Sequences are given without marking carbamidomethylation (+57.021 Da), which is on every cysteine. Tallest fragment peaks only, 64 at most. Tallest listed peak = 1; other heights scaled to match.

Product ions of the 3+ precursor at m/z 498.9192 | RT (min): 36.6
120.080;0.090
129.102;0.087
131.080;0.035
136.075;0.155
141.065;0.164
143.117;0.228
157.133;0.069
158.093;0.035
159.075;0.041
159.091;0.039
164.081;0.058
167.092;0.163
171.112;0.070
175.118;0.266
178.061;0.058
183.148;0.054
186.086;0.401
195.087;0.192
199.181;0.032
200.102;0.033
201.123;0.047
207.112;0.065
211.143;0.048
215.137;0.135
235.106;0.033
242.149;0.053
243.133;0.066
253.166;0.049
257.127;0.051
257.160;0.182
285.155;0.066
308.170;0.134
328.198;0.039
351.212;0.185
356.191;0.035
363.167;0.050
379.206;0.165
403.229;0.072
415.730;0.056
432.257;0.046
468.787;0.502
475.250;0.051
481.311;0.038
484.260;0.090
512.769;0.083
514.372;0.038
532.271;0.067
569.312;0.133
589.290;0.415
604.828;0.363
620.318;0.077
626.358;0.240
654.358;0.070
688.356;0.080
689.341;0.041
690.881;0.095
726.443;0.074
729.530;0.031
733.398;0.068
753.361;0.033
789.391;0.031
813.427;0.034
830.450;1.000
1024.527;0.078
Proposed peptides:
  YAQLETTVGEIDR	99%
Calculated mass: 1493.7362 Da
Cleavages seen: 7 of 12
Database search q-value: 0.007
Protein: Pre-mRNA-splicing factor SYF1 (syf-1, P91175)
Organism: Caenorhabditis elegans
Neutral mass: 1493.736 Da
Peaks accounted for:
136.08 immonium Y
158.09 y1-NH3
175.12 y1
207.11 a2
235.11 b2
363.17 b3
403.23 y3
532.27 y4
589.29 y5
688.36 y6

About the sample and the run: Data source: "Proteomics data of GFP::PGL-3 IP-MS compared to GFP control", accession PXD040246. Biological source: Caenorhabditis elegans. Recorded for this sample: material: embryos; treatment: heat stress (26 °C); extract: GFP-Trap immunoprecipitation. For digestion, trypsin was used. Acquisition: HCD on Orbitrap Exploris 480.